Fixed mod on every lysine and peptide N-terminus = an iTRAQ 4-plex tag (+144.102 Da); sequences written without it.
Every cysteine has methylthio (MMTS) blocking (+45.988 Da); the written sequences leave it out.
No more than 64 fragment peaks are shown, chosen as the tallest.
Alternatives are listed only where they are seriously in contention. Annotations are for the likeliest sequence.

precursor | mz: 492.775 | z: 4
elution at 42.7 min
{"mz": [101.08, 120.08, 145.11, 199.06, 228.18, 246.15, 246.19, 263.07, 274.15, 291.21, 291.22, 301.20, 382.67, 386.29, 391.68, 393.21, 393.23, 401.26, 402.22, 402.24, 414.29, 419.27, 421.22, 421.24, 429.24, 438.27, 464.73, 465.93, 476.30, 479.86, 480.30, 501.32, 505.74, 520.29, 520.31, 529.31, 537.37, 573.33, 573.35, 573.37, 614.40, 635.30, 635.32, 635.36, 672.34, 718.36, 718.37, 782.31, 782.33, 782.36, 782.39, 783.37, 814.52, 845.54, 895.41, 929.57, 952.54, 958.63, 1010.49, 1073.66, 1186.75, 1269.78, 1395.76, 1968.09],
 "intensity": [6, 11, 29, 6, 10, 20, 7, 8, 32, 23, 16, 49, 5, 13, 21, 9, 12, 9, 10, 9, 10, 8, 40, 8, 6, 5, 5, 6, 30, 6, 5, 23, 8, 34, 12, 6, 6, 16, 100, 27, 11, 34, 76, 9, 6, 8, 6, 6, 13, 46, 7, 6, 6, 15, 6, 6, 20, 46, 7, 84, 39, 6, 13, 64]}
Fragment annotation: 291.22 [y1], 419.27 [y2], 476.30 [y3], 573.35 [y4], 845.54 [y5], 958.63 [y6], 1073.66 [y7], 1186.75 [y8], 274.15 [b1], 421.22 [b2], 520.29 [b3], 635.32 [b4], 782.36 [b5], 1395.76 [b9], 401.26 [y2-H2O], 402.24 [y2-NH3], 1269.78 [y9-CH4SO], 393.23 [a2], 1968.09 [precursor], 386.29 [internal-LK], 120.08 [Imm-F]
Proposed sequence: EFVDM[+15.9949]LDLKPGQK (prob. 99%)
Monoisotopic mass: 1967.0763 Da
Matched intensity: 58%
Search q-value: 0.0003
Stretches of unproven order: none

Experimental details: Sample organism: Arabidopsis thaliana. Experimental condition: material: root; fraction: SCX fraction 48. Proteolytic enzyme: trypsin. These spectra were measured on TripleTOF 5600.